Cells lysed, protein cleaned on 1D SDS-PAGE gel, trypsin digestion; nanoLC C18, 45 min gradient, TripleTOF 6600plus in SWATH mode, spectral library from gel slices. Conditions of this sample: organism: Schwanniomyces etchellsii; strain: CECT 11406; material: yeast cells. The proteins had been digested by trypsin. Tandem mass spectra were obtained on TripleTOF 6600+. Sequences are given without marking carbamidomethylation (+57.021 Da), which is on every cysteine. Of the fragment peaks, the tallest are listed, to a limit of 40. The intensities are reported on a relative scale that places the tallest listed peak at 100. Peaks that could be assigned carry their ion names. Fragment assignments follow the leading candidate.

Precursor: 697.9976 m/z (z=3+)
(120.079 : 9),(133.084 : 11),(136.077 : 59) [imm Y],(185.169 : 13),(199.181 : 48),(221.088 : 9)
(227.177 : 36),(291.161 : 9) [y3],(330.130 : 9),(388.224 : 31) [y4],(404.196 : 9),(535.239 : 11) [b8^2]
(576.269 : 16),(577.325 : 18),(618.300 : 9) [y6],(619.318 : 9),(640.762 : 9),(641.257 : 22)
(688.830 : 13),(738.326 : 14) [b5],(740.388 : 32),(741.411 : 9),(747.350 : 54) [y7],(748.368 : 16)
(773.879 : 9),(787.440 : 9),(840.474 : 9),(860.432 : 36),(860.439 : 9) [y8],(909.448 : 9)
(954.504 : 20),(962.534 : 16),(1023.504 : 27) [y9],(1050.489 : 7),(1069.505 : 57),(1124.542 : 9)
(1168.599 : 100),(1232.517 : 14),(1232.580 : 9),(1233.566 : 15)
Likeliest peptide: WKEMYPYAYLEETPGSK
Estimated confidence: good, 90%
Chemical formula: C98H138N20O29S; Error: +2.4 ppm; Backbone bonds with an ion: 7 of 16; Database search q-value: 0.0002; Measured neutral mass: 2090.971 Da; Order not fixed by the main ion series: W1-Y5, P6-A8, E12-T13, G15-K17